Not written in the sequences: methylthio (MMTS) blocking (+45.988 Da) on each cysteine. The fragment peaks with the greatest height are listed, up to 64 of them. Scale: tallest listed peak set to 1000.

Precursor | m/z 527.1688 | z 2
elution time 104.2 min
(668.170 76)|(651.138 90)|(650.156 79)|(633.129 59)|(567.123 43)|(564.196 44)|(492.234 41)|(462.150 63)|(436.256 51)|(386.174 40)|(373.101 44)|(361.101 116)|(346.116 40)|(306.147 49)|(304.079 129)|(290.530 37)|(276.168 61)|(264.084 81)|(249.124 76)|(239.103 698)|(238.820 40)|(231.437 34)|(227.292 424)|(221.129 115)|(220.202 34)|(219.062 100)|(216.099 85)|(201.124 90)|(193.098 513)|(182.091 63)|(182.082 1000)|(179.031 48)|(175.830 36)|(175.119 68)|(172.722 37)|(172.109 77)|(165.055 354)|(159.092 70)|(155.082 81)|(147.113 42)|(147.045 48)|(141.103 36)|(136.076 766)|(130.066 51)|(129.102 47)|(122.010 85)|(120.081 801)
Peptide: CGPCNTFGY [very strong, 98%]
Modifications: only the fixed ones; Chemical formula: C43H60N10O13S4; Theoretical neutral mass: 1052.3224 Da; Error: +0.6 ppm; Explained intensity: 63%; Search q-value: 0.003; Observed mass: 1052.323 Da
Fragment assignments:
120.08  immonium F
122.01  a1
136.08  immonium Y
155.08  int(GP)
179.03  a2
182.08  y1
216.10  int(NT)
221.13  int(TF-28)
239.10  y2
249.12  int(TF)
304.08  b3
306.15  int(TFG)
361.10  int(PCN)
386.17  y3
462.15  int(PCNT)
567.12  b5
650.16  b6-18
651.14  b6-17
668.17  b6

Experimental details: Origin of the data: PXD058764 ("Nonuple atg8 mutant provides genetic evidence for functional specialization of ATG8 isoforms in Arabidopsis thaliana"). Species of origin: Arabidopsis thaliana. Recorded for this sample: strain: Col-0; material: seedlings, 7-day-old; extract: streptavidin pull-down of biotinylated proteins, on-bead trypsin digest. The proteins were cleaved with trypsin. The instrument was Orbitrap Exploris 480, and the fragmentation method was HCD.